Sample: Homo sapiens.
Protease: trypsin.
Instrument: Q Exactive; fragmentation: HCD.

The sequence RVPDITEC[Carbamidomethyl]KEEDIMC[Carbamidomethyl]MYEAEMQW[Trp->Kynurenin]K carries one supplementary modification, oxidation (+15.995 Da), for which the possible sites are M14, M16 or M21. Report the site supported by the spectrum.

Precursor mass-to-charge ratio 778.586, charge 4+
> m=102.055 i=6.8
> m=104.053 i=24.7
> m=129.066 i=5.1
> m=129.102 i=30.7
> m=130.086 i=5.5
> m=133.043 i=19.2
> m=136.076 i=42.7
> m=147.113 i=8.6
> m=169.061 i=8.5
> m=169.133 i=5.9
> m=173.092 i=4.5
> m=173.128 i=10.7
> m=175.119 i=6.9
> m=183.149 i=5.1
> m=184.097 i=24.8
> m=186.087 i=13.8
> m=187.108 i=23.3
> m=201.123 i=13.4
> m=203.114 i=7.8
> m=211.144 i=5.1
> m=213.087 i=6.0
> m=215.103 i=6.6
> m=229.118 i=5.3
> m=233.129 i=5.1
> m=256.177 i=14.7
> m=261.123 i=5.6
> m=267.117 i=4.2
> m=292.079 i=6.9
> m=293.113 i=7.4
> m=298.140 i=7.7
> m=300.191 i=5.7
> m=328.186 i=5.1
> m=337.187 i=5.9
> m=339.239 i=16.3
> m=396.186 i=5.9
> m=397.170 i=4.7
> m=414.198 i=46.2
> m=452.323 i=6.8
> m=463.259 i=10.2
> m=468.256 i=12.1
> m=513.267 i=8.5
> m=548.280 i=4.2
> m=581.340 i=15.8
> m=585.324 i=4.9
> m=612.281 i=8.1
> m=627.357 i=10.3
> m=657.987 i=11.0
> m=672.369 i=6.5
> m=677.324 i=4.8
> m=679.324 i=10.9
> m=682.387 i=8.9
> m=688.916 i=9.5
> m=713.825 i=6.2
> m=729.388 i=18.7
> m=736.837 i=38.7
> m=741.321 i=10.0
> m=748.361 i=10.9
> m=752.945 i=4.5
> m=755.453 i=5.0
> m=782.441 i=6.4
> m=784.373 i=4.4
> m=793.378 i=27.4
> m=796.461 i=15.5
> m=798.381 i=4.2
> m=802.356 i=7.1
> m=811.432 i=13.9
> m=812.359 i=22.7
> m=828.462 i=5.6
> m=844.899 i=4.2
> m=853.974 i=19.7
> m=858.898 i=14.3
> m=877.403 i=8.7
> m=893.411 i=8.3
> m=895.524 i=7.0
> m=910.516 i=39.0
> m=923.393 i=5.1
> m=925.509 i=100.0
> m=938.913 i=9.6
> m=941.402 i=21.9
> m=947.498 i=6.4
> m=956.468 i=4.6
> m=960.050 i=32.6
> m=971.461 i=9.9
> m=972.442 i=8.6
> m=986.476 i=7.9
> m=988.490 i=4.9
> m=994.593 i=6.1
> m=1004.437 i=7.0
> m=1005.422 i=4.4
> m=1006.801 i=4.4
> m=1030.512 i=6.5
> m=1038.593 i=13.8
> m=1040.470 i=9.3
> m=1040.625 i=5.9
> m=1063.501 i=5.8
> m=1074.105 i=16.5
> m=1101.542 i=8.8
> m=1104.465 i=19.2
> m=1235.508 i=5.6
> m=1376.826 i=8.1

Site assignment: M21 (RVPDITEC[Carbamidomethyl]KEEDIMC[Carbamidomethyl]MYEAEM[Oxidation]QW[Trp->Kynurenin]K). y6 at 812.359, y7 at 941.402 and y8 at 1104.465 can be explained by M21 but not by M16. The ions y6 at 812.359, y7 at 941.402 and y8 at 1104.465 fit M21 and not M14.

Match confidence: 0.90
Interpreted peaks: 147.11 y1 | 337.19 y2 | 233.13 y3²⁺ | 612.28 y4 | 741.32 y5 | 812.36 y6 | 941.40 y7 | 1104.47 y8 | 1235.51 y9 | 256.18 b2 | 468.26 b4 | 581.34 b5 | 682.39 b6 | 811.43 b7 | 971.46 b8 | 679.32 b11²⁺ | 736.84 b12²⁺ | 793.38 b13²⁺ | 858.90 b14²⁺ | 938.91 b15²⁺ | 1004.44 b16²⁺ | 129.10 y1-H2O | 130.09 y1-NH3 | 548.28 y4-CH4SO | 677.32 y5-CH4SO | 748.36 y6-CH4SO | 877.40 y7-CH4SO | 923.39 y7-H2O | 1040.47 y8-CH4SO | 784.37 b13-H2O²⁺ | 102.06 immonium E | 104.05 immonium M | 133.04 immonium C(cam) | 136.08 immonium Y